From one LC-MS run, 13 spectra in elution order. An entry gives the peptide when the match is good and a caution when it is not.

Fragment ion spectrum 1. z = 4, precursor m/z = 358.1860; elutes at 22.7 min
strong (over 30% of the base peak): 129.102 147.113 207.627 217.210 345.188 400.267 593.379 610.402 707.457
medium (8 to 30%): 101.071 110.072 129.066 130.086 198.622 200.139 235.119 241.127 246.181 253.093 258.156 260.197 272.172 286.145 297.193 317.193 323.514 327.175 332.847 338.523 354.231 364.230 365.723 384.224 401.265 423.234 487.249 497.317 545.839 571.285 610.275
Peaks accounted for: y1 +K at 147.113, y2 +I at 260.197, b5 at 487.249, y1-H2O at 129.102, y1-NH3 at 130.086, b5-H2O++ at 235.119
Proposed peptide: RLGCGPEGERDIK (fairly high, 90%)
Calculated mass: 1428.7143 Da
Protein: Protein kinase C beta type (Prkcb, P68404)

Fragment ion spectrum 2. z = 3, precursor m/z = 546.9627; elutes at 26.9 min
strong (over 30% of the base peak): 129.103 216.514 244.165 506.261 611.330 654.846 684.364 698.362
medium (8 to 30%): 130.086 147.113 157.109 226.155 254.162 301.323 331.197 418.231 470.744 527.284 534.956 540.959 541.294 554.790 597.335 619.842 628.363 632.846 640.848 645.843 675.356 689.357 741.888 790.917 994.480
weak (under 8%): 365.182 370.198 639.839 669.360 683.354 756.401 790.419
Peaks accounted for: y1 +K at 147.113, y2 +P at 244.165, y3 +S at 331.197, y4 +S at 418.231, y6 +PI at 628.363, y15++ at 741.888, b2 +RP at 254.162, b9++ at 470.744, b10++ +A at 506.261, b11++ +P at 554.790, b12++ +I at 611.330, b13++ +S at 654.846, b14++ +S at 698.362, y1-H2O at 129.103, y1-NH3 at 130.086, y2-H2O at 226.155, y14-H2O++ at 684.364, b10-NH3 at 994.480, b13-H2O++ at 645.843, b14-H2O++ at 689.357, precursor-H2O+++ at 540.959, precursor-H2O+++ 13C at 541.294
Proposed peptide: RPPRATSACAPISSPK (high, 99%)
Calculated mass: 1637.8672 Da
Protein: Arf-GAP with GTPase, ANK repeat and PH domain-containing protein 1 (Agap1, Q8BXK8)

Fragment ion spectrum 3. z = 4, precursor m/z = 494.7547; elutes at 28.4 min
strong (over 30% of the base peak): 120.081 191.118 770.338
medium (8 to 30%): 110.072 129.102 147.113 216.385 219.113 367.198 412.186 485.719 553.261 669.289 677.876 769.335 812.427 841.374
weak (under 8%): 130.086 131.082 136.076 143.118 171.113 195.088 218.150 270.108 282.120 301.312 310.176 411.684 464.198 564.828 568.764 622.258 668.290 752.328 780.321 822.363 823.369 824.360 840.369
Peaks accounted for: y1 +K at 147.113, y2 +A at 218.150, y10++ at 564.828, y12++ +PE at 677.876, y15++ +PGD at 812.427, b7 at 622.258, y1-H2O at 129.102, y1-NH3 at 130.086, a2 at 131.082, Imm-H at 110.072
Proposed peptide: ASGHPGDPESQQRLAQVAK (fairly high, 90%)
Calculated mass: 1974.9872 Da
Protein: Talin-1 (Tln1, P26039)

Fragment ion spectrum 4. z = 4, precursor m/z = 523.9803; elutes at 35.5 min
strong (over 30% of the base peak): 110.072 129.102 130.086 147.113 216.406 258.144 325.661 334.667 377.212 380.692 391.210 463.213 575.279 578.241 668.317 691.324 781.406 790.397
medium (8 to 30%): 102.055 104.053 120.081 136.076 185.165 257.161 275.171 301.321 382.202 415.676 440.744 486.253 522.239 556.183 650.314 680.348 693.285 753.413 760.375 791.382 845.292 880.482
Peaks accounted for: y1 +K at 147.113, y2 +Q at 275.171, y6 at 693.285, y7++ +H at 415.676, y1-H2O at 129.102, y1-NH3 at 130.086, y2-H2O at 257.161, y2-NH3 at 258.144, b9-H2O++ at 522.239, Imm-M at 104.053, Imm-H at 110.072, Imm-F at 120.081
Proposed peptide: M(+15.99)HARDFTVSAMHGDMDQK (very low, 35%); else MHARDFTVSAM(+15.99)HGDMDQK (very low, 25%)

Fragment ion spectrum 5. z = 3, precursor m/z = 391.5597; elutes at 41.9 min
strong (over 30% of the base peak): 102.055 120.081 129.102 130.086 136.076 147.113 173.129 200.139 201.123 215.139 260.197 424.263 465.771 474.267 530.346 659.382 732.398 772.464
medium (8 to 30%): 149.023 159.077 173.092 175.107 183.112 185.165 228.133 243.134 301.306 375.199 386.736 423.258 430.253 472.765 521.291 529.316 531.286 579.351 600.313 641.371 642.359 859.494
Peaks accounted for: y1 +K at 147.113, y4 +NLR at 530.346, y5 +E at 659.382, y6 +I at 772.464, y6++ at 386.736, y7 +S at 859.494, y7++ at 430.253, y8++ +A at 465.771, b2 +LE at 243.134, y1-H2O at 129.102, y1-NH3 at 130.086, y3-NH3++ at 200.139, y5-H2O at 641.371, y5-NH3 at 642.359, y9-H2O++ at 521.291, a2 at 215.139, internal-AS at 159.077, internal-SI-CO at 173.129, internal-SI-H2O at 183.112, internal-SI at 201.123, internal-NL at 228.133, Imm-E at 102.055
Proposed peptide: LEASIENLRK (high, 99%)
Calculated mass: 1171.6561 Da
Protein: Ras GTPase-activating-like protein IQGAP2 (Iqgap2, Q3UQ44)

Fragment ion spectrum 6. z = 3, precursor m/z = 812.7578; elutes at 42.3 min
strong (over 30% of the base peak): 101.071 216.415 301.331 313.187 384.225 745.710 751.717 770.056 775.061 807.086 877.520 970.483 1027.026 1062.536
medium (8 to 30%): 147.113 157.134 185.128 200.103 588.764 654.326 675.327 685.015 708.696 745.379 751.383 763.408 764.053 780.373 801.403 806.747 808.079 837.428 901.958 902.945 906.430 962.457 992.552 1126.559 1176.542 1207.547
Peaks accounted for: y1 +K at 147.113, y7 at 877.520, y8 +D at 992.552, y13++ at 837.428, y14++ +E at 901.958, y15++ +H at 970.483, y16++ +L at 1027.026, y17++ +A at 1062.536, y17+++ at 708.696, y18++ +Q at 1126.559, y18+++ at 751.383, y19+++ +A at 775.061, b2 +LA at 185.128, b3 +Q at 313.187, b4 +A at 384.225, b7 +LHE at 763.408, b11++ at 654.326, b13++ +HD at 780.373, a2 at 157.134, precursor-H2O+++ at 806.747, precursor-NH3+++ at 807.086, internal-AQ at 200.103, Imm-Q at 101.071, y18+++ 13C at 751.717
Proposed peptide: LAQALHEMREQHDAQVRLYK (high, 99%)
Calculated mass: 2435.2492 Da
Protein: Lamin-B1 (Lmnb1, P14733)

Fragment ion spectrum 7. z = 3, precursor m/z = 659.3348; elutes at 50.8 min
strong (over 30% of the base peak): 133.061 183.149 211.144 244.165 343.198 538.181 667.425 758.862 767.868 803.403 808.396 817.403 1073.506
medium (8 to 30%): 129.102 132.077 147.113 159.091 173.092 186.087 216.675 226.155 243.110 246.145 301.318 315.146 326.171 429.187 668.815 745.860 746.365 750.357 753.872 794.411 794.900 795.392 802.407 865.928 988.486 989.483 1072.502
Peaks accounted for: y1 +N at 133.061, y2 +I at 246.145, y3 +P at 343.198, b2 +WQ at 315.146, b3 +N at 429.187, b11++ at 668.815, b13++ +PT at 767.868, b14++ +V at 817.403, b15++ +P at 865.928, y3-NH3 at 326.171, b13-H2O++ at 758.862, b14-H2O++ at 808.396, Imm-W at 159.091
Proposed peptide: WQNVHFHRSGSPTVPIN (fairly high, 90%)
Calculated mass: 1974.9813 Da

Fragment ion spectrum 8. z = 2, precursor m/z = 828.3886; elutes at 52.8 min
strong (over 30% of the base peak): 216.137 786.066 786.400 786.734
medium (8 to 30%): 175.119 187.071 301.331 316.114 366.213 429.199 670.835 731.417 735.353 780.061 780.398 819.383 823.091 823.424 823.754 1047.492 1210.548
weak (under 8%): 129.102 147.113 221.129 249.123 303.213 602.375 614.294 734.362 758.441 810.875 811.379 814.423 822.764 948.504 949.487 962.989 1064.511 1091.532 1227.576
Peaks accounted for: y1 +R at 175.119, y5 at 602.375, y6 +E at 731.417, y9 +SMD at 1064.511, y10 +Y at 1227.576, y10++ at 614.294, y11++ +I at 670.835, y12++ +E at 735.353, b2 +GE at 187.071, b3 +E at 316.114, b4 +I at 429.199, y9-NH3 at 1047.492, y10-NH3 at 1210.548, precursor-H2O++ at 819.383
Proposed peptide: GEEIYSMDEGIRTR (high, 99%)
Calculated mass: 1654.7621 Da

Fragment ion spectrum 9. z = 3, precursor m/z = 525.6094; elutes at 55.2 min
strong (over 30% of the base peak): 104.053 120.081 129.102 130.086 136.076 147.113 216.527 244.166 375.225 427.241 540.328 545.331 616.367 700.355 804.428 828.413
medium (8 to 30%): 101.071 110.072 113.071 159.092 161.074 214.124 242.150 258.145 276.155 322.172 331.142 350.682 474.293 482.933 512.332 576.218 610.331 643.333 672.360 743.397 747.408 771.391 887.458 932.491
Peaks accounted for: y1 +K at 147.113, y2 +E at 276.155, y3 +V at 375.225, y4 +V at 474.293, y5 +A at 545.331, y6 +A at 616.367, y7 +M at 747.408, y8 +G at 804.428, y10 +GA at 932.491, b4 at 427.241, b4++ at 214.124, b5 +L at 540.328, b6 +C at 643.333, b6++ at 322.172, b7 +G at 700.355, b7++ at 350.682, b8 +A at 771.391, b9 +G at 828.413, y1-H2O at 129.102, y1-NH3 at 130.086, y2-H2O at 258.145, a5 at 512.332, a7 at 672.360, a8 at 743.397, internal-QL at 242.150, internal-AGMA at 331.142, Imm-Q at 101.071, Imm-M at 104.053
Proposed peptide: RAAQLCGAGMAAVVEK (high, 99%)
Calculated mass: 1573.8069 Da
Protein: Hexokinase-1 (Hk1, P17710)

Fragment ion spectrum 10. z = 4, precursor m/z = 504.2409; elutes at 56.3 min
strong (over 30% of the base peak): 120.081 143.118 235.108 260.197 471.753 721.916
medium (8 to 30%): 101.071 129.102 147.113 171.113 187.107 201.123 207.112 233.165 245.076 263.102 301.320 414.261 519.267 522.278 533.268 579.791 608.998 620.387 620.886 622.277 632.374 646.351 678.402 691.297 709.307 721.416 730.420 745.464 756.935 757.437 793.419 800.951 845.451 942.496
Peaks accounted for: y1 +K at 147.113, y6 at 730.420, y7 +D at 845.451, y8 +P at 942.496, y8++ at 471.753, y9++ +T at 522.278, y10++ +D at 579.791, b5 at 519.267, b6 +C at 622.277, b7 +S at 709.307, y1-H2O at 129.102, b7-H2O at 691.297, Imm-F at 120.081
Proposed peptide: GRGTFCSFDTPDEAIRNK (high, 99%)
Calculated mass: 2012.9374 Da
Protein: 4-aminobutyrate aminotransferase, mitochondrial (Abat, P61922)

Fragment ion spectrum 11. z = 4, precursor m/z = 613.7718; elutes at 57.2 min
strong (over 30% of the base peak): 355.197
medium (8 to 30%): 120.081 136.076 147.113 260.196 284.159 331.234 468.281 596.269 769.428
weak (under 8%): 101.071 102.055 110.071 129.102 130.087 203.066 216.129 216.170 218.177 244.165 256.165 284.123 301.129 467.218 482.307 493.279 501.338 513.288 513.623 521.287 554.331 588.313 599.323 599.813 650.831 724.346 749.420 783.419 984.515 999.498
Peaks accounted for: y1 +K at 147.113, y4 +SRM at 521.287, y6 +YV at 783.419, y8 +SE at 999.498, y11++ +TSL at 650.831, y12++ +M(+15.99) at 724.346, b2 +YH at 301.129, y1-H2O at 129.102, y1-NH3 at 130.087, Imm-Q at 101.071, Imm-E at 102.055, Imm-H at 110.071, Imm-Y at 136.076
Proposed peptide: YHTSQSGDEM(+15.99)TSLSEYVSRMK (fairly high, 90%)
Calculated mass: 2451.0682 Da
Protein: Heat shock protein HSP 90-beta (Hsp90ab1, P11499)

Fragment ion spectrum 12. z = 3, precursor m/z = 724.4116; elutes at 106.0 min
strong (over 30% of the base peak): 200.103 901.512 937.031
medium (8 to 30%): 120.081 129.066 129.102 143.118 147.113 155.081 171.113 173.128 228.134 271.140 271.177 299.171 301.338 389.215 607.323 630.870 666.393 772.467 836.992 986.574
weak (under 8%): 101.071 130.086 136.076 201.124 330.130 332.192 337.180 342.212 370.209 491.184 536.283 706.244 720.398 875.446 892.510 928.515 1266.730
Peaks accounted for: y1 +K at 147.113, y3 +GQ at 332.192, y4 +G at 389.215, y5 +F at 536.283, y6 +A at 607.323, y7 +I at 720.398, y12++ at 630.870, y13++ +A at 666.393, y15++ +VL at 772.467, y16++ +E at 836.992, y17++ +E at 901.512, y18++ +A at 937.031, y19++ +V at 986.574, b2 +AG at 129.066, b3 +A at 200.103, b4 +V at 299.171, b5 +A at 370.209, y1-H2O at 129.102, y1-NH3 at 130.086, y17-H2O++ at 892.510, y18-NH3++ at 928.515, a2 at 101.071, a4 at 271.177, a5 at 342.212, internal-AV-CO at 143.118, internal-AV at 171.113, internal-TV-CO at 173.128, internal-TV at 201.124, internal-GAV at 228.134, internal-AEE at 330.130, Imm-F at 120.081
Proposed peptide: AGAVAEEVLAAIRTVIAFGGQK (high, 99%)
Calculated mass: 2170.2110 Da
Protein: ATP-dependent translocase ABCB1 (Abcb1a, P21447)

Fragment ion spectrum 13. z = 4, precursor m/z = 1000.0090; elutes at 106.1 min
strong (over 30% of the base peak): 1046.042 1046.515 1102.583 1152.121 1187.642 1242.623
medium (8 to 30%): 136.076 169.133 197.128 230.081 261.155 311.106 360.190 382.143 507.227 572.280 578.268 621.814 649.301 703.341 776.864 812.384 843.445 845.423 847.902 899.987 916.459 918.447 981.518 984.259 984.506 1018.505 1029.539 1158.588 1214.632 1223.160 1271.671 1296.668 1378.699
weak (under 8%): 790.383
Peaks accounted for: y2 +NK at 261.155, y8 at 845.423, y9 +A at 916.459, y10 +L at 1029.539, y11 +E at 1158.588, y12 +L at 1271.671, y16++ at 843.445, y17++ +L at 899.987, y18++ +Y at 981.518, y19++ +E at 1046.042, y20++ +L at 1102.583, y21++ +V at 1152.121, y22++ +A at 1187.642, y23++ +A at 1223.160, y24++ +M(+15.99) at 1296.668, y27+++ +PVY at 984.506, b7 at 790.383, b9 +GA at 918.447, b12++ +GAP at 572.280, b13 +V at 1242.623, b13++ at 621.814, b14++ +Y at 703.341, b15++ +M(+15.99) at 776.864, b16++ +A at 812.384, b17++ +A at 847.902, b20++ +VLE at 1018.505, y23-NH3++ at 1214.632, internal-PV-CO at 169.133, internal-PV at 197.128, internal-YM(+15.99) at 311.106, internal-PVY at 360.190, internal-YM(+15.99)A at 382.143, internal-PVYM(+15.99) at 507.227, internal-PVYM(+15.99)A at 578.268, internal-PVYM(+15.99)AA at 649.301, Imm-Y at 136.076
Proposed peptide: GNYAERVGAGAPVYM(+15.99)AAVLEYLTAEILELAGNAARDNK (high, 99%)
Calculated mass: 3996.0051 Da

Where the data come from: organism=Mus musculus. Protease: trypsin. Fragment spectra were generated by HCD and measured on Q Exactive HF.